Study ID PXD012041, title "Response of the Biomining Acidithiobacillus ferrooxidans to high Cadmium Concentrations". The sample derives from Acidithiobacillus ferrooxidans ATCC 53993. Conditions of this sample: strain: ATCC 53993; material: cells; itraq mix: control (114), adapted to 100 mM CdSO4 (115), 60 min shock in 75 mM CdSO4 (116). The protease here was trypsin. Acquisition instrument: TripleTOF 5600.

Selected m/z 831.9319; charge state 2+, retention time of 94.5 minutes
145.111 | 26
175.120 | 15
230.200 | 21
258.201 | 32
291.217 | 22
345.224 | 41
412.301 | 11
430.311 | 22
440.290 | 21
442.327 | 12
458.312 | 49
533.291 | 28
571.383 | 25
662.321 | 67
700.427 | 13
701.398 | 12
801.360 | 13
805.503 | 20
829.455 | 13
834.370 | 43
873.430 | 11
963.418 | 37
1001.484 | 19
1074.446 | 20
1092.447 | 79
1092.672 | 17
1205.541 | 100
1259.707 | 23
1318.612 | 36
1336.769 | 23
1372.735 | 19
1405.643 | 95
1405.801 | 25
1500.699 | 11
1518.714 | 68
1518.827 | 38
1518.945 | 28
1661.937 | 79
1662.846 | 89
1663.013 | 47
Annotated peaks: 1205.541 is y10; 1405.643 is y12; 1092.447 is y9; 662.321 is y5; 458.312 is b3; 834.370 is y7; 345.224 is b2; 963.418 is y8; 1318.612 is y11; 533.291 is y4; 571.383 is b4; 430.311 is a3; 230.200 is a1; 440.290 is b3-H2O; 1074.446 is y9-H2O; 175.120 is y1; 700.427 is b5
Peptide candidates:
1. [iTRAQ4plex]-LSIIEEGDEQMVR - confident, 99%
Modified residues: an iTRAQ 4-plex tag on the N-terminus | Elemental formula: C67[13C]3H119N18[15N]O25S | Precursor error: +4.6 ppm | Intensity explained: 52% | Cleavages seen: 9 of 12 | Protein: Alpha-1,4 glucan phosphorylase (DN052_05635, A0A2W1KJH2) | Measured neutral mass: 1661.849 Da